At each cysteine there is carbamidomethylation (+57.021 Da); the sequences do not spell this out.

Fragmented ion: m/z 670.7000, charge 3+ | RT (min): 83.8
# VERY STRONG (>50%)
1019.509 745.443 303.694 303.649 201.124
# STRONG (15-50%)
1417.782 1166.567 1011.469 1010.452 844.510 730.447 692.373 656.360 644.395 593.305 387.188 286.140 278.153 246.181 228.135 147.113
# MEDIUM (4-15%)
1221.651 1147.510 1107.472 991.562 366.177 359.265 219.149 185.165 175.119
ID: VQVEHPVTEFVTGIDIVK (confidence 99%)
Chemical formula: C92H148N22O28
Calculated monoisotopic mass: 2009.0833 Da
Matched intensity: 58%
Bond coverage: 10 of 17
Protein: Biotin carboxylase (IGS65_000110, A0AAX1K2Z3)
Organism: Streptococcus mutans
Measured neutral mass: 2009.078 Da
Fragment annotation:
y1 +K 147.113
y2 +V 246.181
y3 +I 359.265
y6 +GID 644.395
y7 +T 745.443
y8 +V 844.510
y11 +TEF 1221.651
y13 +PV 1417.782
b2 +VQ 228.135
b5 +VEH 593.305
b9 1019.509
b10 +F 1166.567
int(VT) 201.124
int(GID) 286.140
int(VEH) 366.177
int(TGID) 387.188

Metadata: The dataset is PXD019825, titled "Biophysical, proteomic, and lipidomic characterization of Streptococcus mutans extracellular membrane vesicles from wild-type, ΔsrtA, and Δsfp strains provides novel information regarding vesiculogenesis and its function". Species of origin: Streptococcus mutans serotype C. Conditions of this sample: material: cytoplasmic membrane; medium: Terleckyj defined medium; genotype: wild type. Enzyme used for proteolysis: trypsin. Tandem mass spectra were obtained on Q Exactive HF.